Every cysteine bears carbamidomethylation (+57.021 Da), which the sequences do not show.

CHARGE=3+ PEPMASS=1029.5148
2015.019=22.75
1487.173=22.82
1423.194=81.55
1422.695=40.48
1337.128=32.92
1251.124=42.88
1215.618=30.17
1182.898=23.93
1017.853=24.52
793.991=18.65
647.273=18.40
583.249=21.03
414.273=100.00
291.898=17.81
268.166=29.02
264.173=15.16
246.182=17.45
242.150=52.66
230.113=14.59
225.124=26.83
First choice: LQTDQAEASKPTWGTQ[Deamidated]GDFSTTHALPAVK, 45%
Measured neutral mass: 3085.523 Da
Ions assigned: 414.273 = y4; 1423.194 = y27++; 242.150 = b2; 1251.124 = y24++; 1337.128 = b25++; 1215.618 = y23++; 268.166 = int PAV; 225.124 = b2-NH3; 246.182 = y2; 230.113 = int QT

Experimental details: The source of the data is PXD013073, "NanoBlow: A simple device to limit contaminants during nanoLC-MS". Source organism: Mus musculus. Sample conditions: material: brain tryptic digest; dose: 100 ng peptide injected. The enzyme used for digestion was trypsin. Peptides were fragmented with HCD and the spectra were recorded on Q Exactive.